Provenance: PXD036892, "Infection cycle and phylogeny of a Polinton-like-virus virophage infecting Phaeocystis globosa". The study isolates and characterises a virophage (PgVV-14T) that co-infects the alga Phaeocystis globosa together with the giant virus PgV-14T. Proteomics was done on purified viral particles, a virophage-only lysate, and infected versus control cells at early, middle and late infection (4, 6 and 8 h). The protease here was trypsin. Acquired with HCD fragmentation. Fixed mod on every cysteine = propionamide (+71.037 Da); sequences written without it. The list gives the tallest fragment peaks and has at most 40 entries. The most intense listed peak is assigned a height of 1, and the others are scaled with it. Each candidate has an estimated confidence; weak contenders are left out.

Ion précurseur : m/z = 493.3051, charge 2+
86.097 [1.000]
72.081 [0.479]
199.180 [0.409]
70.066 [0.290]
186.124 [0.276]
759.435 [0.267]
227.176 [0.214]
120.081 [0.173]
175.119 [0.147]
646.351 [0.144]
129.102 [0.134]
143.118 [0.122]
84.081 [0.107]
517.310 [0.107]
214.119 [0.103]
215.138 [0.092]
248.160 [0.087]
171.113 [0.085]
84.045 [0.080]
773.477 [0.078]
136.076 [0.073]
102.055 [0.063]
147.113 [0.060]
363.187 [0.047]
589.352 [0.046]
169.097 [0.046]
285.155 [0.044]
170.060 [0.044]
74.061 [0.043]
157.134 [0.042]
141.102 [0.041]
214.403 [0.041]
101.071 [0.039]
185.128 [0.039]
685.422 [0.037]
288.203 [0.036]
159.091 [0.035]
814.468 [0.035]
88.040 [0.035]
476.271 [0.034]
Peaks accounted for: 74.061 = Imm-T, 84.045 = Imm-E-H2O, 86.097 = Imm-L/I, 101.071 = Imm-Q, 102.055 = Imm-E, 175.119 = y1, 199.180 = a2, 215.138 = int. TL, 227.176 = b2, 288.203 = y2, 517.310 = y4, 646.351 = y5, 759.435 = y6
Potential peptides:
1) LLLEQTLR, 0.99
Modifications: none; Elemental formula: C44H80N12O13; Monoisotopic mass: 984.5968 Da; Precursor mass error: -1.1 ppm; Matched intensity: 50%; Cleavages seen: 5 of 7; Protein: Mitofilin (PANT1444_LOCUS10315, A0A7S0ELG0); Position in protein: 399-406; Precursor neutral mass: 984.596 Da
Probably mixed in: NVAILLDTK/2 at m/z 493.80, with 147.113 = y1, 214.119 = b2, 248.160 = y2, 285.155 = b3, 363.187 = y3, 476.271 = y4, 589.352 = y5, 773.477 = y7